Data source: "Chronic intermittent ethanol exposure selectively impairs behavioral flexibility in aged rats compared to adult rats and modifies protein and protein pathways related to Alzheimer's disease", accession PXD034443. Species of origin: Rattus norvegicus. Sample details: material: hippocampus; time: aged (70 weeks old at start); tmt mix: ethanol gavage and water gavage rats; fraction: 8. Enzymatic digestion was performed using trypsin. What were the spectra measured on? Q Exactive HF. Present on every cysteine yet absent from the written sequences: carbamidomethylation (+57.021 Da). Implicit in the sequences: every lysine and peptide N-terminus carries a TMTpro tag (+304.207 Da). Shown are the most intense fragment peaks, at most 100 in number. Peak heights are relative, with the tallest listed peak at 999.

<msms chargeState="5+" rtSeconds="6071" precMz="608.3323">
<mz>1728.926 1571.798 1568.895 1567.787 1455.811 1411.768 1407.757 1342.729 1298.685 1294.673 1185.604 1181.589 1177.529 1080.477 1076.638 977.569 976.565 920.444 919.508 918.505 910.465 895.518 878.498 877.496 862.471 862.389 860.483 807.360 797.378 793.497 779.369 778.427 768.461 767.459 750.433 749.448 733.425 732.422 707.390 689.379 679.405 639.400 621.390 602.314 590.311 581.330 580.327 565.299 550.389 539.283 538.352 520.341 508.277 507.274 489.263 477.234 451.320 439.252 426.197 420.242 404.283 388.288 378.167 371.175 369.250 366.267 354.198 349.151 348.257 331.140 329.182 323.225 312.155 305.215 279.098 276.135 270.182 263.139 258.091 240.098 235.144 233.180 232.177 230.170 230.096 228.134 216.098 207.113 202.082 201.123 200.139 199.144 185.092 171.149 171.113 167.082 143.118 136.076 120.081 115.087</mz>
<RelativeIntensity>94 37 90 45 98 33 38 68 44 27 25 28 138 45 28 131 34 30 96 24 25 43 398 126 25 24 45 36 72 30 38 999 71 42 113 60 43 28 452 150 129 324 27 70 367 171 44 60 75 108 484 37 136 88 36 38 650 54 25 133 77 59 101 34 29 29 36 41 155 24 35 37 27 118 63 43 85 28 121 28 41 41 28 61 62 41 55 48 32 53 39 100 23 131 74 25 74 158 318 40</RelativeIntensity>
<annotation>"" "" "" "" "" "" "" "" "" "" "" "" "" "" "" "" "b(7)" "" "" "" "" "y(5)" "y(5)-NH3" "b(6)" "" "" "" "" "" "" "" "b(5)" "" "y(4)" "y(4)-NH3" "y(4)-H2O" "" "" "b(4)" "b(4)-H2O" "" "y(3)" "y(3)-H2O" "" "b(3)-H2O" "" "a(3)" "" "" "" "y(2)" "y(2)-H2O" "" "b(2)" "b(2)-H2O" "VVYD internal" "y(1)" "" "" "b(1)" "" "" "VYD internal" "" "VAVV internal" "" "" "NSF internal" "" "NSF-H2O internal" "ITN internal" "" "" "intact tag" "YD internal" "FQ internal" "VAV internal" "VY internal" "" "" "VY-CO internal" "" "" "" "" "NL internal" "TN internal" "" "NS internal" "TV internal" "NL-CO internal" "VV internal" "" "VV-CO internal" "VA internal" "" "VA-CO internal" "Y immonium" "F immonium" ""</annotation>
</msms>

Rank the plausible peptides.
#1 DSTVAVVVYDITNLNSFQQTSK (0.99)

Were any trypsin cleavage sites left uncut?
Zero missed sites.

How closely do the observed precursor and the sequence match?
Expected m/z 608.3326; deviation -0.4 ppm.

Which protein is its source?
RAB6B, member RAS oncogene family (Rab6b, A0ABK0LP34), residues 85 to 106.

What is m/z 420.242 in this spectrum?
Assignment for m/z 420.242: b(1), i.e. the first residue (D), charge 1+.